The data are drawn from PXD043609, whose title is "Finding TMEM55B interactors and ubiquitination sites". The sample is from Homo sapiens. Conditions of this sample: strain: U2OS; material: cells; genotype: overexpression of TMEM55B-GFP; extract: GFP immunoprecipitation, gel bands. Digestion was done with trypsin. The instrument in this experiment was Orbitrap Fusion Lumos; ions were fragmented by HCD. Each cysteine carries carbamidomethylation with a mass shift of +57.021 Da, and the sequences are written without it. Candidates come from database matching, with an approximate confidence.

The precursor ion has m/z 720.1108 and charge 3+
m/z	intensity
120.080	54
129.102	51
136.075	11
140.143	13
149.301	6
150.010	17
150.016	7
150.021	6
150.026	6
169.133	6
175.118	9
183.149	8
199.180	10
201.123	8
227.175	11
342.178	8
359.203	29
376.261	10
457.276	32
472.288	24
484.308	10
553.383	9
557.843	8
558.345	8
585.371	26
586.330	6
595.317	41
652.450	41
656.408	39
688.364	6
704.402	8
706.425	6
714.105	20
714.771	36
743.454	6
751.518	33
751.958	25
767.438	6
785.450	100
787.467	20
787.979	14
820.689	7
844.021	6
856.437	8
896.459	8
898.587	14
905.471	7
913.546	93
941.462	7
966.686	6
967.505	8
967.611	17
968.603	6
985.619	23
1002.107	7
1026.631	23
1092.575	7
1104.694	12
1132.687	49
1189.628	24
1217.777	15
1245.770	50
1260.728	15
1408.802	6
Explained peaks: 120.080 [immonium F], 175.118 [y1], 199.180 [int. IL-CO], 227.175 [int. IL], 342.178 [y3-NH3], 359.203 [y3], 376.261 [b7(2+)], 457.276 [y8(2+)], 472.288 [y4], 484.308 [b9-H2O(2+)], 553.383 [b5], 557.843 [b10-H2O(2+)], 558.345 [b10-H2O(2+) M+1], 585.371 [y5], 652.450 [b6], 656.408 [y6], 704.402 [y12(2+)], 714.105 [prec-H2O(3+)], 751.518 [b7], 751.958 [b13(2+)], 767.438 [y7-H2O], 785.450 [y7], 844.021 [b15(2+)], 898.587 [b8], 913.546 [y8], 967.611 [b9-H2O], 985.619 [b9], 1026.631 [y9], 1104.694 [a10], 1132.687 [b10], 1217.777 [a11], 1245.770 [b11], 1260.728 [y11]
Leading candidate: RLGILVVFSFIKEAILPSR (confidence 0.99)
Modified residues: none | Molecular formula: C103H172N26O24 | Calculated monoisotopic mass: 2157.3038 Da | Backbone bonds with an ion: 13 of 18 | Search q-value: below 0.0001 | Precursor neutral mass: 2157.311 Da | Order taken from the database: R1-L5, P17-S18